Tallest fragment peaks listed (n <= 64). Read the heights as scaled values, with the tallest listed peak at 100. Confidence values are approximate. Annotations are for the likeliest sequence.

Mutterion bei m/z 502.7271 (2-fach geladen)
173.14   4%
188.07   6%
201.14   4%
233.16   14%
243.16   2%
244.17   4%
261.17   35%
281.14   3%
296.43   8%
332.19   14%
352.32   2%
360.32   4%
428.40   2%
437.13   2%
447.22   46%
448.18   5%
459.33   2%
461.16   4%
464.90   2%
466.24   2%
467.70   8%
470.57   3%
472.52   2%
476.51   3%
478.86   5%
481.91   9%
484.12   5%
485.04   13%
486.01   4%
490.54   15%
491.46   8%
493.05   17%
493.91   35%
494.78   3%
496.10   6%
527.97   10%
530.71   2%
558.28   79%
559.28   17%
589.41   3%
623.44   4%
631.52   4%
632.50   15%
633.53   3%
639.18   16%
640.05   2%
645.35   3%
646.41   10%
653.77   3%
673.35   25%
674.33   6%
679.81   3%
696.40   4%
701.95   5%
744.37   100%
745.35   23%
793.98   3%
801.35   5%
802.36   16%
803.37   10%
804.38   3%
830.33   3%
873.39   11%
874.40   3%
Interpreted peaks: 360.32 y3, 558.28 y5, 673.35 y6, 744.37 y7, 873.39 y8, 261.17 b2, 332.19 b3, 447.22 b4, 645.35 b6, 830.33 b8, 243.16 b2-H2O, 233.16 a2, 802.36 a8, 493.91 precursor-H2O^2, 448.18 b4 iso1, 559.28 y5 iso1, 745.35 y7 iso1, 874.40 y8 iso1
Best match: MEADPTGQR (confidence 0.99)
Modifications: none
Molecular formula: C39H65N13O16S
Theoretical neutral mass: 1003.4393 Da
Precursor mass error: +0.4 ppm
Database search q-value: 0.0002

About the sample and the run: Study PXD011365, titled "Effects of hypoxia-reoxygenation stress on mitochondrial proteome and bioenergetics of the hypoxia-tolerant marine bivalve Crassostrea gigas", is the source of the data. Biological source: Magallana gigas. Sample details: material: gill mitochondria; extract: phosphoprotein-enriched mitochondrial proteins. Protein digestion was performed with trypsin. Low-resolution MS/MS; allow 0.5 m/z on fragment masses.